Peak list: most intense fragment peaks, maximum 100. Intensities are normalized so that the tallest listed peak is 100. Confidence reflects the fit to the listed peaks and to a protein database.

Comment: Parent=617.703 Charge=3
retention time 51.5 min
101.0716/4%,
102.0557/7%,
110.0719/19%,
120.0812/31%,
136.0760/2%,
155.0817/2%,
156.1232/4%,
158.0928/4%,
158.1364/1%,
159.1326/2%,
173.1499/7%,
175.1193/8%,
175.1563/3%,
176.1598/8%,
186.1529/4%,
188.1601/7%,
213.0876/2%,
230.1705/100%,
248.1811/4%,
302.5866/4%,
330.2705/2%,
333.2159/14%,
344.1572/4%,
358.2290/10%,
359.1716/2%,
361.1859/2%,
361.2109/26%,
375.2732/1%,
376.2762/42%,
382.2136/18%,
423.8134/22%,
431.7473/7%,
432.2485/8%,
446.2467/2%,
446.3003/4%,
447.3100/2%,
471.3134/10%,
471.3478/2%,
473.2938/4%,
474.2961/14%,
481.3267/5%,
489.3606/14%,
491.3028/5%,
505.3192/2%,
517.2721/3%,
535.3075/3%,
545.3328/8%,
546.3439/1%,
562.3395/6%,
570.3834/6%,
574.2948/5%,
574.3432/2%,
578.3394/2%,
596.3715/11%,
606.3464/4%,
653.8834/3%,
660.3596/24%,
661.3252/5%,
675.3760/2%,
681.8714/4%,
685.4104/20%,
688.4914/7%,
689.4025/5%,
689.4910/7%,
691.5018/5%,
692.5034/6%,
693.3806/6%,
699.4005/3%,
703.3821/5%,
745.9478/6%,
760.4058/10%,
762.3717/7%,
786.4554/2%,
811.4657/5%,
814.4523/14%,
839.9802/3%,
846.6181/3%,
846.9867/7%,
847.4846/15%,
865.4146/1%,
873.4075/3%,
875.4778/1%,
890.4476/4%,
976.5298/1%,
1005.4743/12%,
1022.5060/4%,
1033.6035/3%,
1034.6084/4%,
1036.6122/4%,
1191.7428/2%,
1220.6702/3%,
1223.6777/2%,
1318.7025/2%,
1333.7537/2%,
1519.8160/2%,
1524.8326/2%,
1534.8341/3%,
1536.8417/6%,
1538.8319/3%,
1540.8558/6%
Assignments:
cleaved tag: 230.1705
y1: 376.2762
b1: 361.2109
b4: 660.3596
y3++: 423.8134
a1: 333.2159
y2: 489.3606
b2: 474.2961
b7: 1005.4743
y6++: 596.3715
b3: 545.3328
imm E: 102.0557
y9++: 745.9478
y8++: 689.4025
y4++: 481.3267
TEDK(+229.16) internal: 703.3821
b8++: 681.8714
b6: 890.4476
a2: 446.3003
y3: 846.6181
y7++: 653.8834
y6: 1191.7428
y2-H2O: 471.3478
Proposed peptide: (+229.16)-MLADTEDK(+229.16)LK(+229.16) (very high)
Modified residues: a TMT 6/10/11-plex tag on the N-terminus, a TMT 6/10/11-plex tag on K8 and a TMT 6/10/11-plex tag on K10
Monoisotopic mass: 1850.0792 Da
Intensity explained: 46%
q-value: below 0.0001
Source protein: CAP-Gly domain-containing linker protein 1 (Clip1, Q922J3)
Location: 1003-1012
Organism: Mus musculus
Order not fixed by the main ion series: T5-E6

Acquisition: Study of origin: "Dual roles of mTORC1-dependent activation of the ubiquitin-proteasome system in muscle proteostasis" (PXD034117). Taxonomy: Mus musculus. Experimental condition: material: skeletal muscle. Peptides were produced with trypsin as the protease. Instrument used: Q Exactive HF.